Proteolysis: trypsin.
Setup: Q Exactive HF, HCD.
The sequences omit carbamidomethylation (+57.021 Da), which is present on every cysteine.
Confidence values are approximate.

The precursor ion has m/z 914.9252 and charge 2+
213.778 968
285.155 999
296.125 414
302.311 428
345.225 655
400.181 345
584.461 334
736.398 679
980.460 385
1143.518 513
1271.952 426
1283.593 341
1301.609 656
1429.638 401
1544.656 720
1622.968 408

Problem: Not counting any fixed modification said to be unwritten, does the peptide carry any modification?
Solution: Yes (acetylation on K2).

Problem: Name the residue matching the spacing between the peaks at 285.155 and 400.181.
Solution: It works out to 115.026, which fits aspartate (D) (residue mass 115.027).

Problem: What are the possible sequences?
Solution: NK[Acetyl]DQGTYEDYVEGLR - probable, 95%

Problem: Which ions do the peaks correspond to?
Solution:
| m/z | ion |
|---|---|
| 285.155 | b2 |
| 345.225 | y3 |
| 400.181 | b3 |
| 736.398 | y6 |
| 980.460 | y8 |
| 1143.518 | y9 |
| 1283.593 | y11-H2O |
| 1301.609 | y11 |
| 1429.638 | y12 |
| 1544.656 | y13 |

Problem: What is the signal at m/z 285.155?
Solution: Assignment for m/z 285.155: b2, i.e. the first 2 residues (NK), charge 1+.

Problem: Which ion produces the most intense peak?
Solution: The ion b2 gives the peak at m/z 285.155; it corresponds to the first 2 residues (NK), charge 1+.

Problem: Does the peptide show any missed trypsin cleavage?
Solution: It has none.